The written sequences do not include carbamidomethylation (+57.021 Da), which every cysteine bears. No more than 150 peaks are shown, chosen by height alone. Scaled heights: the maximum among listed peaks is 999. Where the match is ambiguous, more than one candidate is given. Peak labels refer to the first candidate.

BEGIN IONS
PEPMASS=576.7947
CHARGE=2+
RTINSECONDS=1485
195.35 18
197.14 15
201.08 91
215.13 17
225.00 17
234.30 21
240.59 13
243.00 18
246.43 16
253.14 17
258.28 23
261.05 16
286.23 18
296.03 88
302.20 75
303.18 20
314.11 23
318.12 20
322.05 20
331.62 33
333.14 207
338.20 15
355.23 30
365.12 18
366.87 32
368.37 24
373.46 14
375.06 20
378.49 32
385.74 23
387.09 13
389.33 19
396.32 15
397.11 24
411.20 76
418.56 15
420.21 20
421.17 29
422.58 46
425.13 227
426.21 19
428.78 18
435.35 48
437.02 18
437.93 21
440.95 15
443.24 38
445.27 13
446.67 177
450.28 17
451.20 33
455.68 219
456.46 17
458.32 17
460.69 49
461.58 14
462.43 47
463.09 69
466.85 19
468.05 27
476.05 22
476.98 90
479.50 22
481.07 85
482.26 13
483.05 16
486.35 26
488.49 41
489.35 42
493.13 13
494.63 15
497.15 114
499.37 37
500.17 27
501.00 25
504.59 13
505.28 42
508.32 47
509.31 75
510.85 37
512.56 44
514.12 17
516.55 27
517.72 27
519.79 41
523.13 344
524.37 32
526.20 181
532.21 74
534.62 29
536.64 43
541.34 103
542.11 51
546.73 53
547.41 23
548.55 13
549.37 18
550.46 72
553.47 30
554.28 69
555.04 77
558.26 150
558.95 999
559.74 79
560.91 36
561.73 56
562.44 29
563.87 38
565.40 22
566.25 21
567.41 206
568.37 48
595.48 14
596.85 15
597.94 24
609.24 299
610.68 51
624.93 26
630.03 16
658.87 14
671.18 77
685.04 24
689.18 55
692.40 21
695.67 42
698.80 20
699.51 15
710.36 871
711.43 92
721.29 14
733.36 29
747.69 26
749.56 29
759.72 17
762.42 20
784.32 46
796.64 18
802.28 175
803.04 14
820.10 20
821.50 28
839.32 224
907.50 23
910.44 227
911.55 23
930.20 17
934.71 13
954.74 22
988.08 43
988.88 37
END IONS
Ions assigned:
333.14,y3 +GEK
609.24,y5 +YL
710.36,y6 +T
839.32,y7 +E
910.44,y8 +A
455.68,y8++
314.11,b3 +EIA
443.24,b4 +E
446.67,y8-H2O++
425.13,b4-H2O
526.20,b5-H2O
802.28,b7-H2O
296.03,b3-H2O or y5-H2O++
426.21,b4-H2O isotope
711.43,y6 isotope
911.55,y8 isotope
Proposed sequence: EIAETYLGEK (prob. 99%)
Elemental formula: C51H81N11O19
Share of listed intensity explained: 34%
Source protein: Glucose-regulated protein 78, putative (Tb11.02.5450, Q384Q5)
Position in protein: 158-167
Observed mass: 1151.575 Da

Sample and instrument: This one is from Trypanosoma brucei. The protease used was trypsin. These are CID spectra acquired on LTQ Orbitrap. Fragment tolerance: 0.5 m/z.